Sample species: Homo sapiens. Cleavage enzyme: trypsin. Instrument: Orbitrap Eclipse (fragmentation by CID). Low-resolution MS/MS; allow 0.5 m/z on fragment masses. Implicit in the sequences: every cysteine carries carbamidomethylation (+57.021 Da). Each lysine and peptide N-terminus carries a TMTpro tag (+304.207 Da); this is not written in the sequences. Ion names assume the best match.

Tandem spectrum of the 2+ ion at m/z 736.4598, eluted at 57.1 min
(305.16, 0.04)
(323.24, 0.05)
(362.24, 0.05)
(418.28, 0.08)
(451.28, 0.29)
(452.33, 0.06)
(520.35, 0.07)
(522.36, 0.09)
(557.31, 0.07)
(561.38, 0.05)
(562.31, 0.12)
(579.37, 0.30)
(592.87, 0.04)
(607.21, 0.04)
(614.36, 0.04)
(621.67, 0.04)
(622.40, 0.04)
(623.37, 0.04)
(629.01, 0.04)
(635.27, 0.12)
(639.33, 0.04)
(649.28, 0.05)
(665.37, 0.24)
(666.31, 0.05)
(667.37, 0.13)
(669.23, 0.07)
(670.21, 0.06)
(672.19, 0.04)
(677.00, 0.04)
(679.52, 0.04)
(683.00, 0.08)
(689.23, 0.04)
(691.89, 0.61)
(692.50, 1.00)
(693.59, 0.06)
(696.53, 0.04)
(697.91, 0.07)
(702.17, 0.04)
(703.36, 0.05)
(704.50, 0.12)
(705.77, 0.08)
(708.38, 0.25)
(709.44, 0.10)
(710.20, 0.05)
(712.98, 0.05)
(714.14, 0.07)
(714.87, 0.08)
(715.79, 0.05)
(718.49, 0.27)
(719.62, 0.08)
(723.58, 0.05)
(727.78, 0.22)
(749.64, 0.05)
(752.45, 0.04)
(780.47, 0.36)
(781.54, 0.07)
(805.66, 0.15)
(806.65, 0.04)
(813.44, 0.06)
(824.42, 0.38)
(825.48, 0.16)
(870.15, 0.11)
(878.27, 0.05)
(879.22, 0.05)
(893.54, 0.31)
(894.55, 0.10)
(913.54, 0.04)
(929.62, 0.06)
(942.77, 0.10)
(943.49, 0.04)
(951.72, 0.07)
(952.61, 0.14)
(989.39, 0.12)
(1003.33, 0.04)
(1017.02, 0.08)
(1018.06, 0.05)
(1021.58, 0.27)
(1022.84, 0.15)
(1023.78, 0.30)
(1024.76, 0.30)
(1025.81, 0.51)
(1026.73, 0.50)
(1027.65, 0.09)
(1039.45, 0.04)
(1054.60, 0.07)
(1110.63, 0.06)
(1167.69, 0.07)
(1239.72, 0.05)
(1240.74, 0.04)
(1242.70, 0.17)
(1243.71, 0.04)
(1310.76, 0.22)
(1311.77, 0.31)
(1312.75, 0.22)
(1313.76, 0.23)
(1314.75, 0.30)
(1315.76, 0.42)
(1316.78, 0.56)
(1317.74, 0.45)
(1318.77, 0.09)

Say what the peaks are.
451.28 = y1; 579.37 = y2; 692.50 = y3; 805.66 = y4; 952.61 = y5; 1110.63 = y7; 362.24 = b1; 520.35 = b3; 667.37 = b4; 780.47 = b5; 893.54 = b6; 1021.58 = b7; 561.38 = y2-H2O; 562.31 = y2-NH3; 649.28 = b4-H2O; 639.33 = a4; 752.45 = a5; 727.78 = precursor-H2O 2+; 452.33 = y1 iso1; 693.59 = y3 iso1; 781.54 = b5 iso1; 806.65 = y4 iso1; 894.55 = b6 iso1

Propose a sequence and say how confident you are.
GGTFIIQK, confident